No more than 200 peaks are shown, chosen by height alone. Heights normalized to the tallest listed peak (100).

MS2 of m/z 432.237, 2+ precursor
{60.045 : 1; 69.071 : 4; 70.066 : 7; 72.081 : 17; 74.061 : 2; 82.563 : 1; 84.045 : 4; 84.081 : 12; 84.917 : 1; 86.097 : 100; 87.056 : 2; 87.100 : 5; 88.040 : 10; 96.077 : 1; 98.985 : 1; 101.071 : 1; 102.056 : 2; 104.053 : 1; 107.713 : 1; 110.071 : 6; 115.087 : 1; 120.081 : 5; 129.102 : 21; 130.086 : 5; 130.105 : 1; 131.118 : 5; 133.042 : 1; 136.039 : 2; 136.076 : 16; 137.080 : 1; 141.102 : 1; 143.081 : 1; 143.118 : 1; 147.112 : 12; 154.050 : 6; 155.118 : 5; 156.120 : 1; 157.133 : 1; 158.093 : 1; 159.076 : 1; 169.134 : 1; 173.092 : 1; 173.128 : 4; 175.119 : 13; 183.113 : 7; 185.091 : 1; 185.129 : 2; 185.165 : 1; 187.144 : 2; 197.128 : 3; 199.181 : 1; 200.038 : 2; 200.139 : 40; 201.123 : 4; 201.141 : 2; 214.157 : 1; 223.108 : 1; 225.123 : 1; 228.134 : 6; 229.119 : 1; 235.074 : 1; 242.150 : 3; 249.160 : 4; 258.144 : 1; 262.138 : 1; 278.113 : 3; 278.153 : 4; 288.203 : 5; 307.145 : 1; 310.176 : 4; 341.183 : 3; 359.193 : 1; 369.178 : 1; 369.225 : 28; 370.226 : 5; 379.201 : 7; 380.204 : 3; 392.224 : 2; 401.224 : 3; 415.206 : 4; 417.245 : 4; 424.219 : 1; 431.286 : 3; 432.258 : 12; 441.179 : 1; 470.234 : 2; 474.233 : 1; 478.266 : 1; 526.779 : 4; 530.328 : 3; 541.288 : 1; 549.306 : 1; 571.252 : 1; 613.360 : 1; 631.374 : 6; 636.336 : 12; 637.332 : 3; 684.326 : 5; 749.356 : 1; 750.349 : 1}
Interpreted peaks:
- immonium L/I, 86.097
- a2, 200.139
- y1-H2O, 129.102
- immonium V, 72.081
- immonium K-NH3, 84.081
- y1, 147.112
- y6, 636.336
- internal-IS-H2O, 183.113
- y3, 379.201
- b2, 228.134
- immonium L/I 13C, 87.100
- y1-NH3, 130.086
- y2, 278.153
- internal-IS-CO, 173.128
- internal-IS, 201.123
- y3 13C, 380.204
- a2 13C, 201.141
- immonium T, 74.061
- a1, 87.056
- internal-SAVT, 359.193
- y4, 478.266
- y5, 549.306
- internal-SAV, 258.144
- b4-NH3, 369.178
- immonium S, 60.045
- y1-H2O 13C, 130.105
- internal-SA, 159.076
- immonium M, 104.053
Ranked matches: {"NISAVTMK": 0.99}
Formula: C36H66N10O12S | Explained intensity: 53% | Bonds covered: 6 of 7 | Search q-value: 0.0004 | Observed mass: 862.459 Da | Stretches of unproven order: N1-I2

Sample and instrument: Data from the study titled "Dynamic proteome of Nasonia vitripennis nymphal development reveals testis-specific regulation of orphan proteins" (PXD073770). Sample: Nasonia vitripennis. Cleaved with trypsin. Spectra were acquired on Q Exactive HF.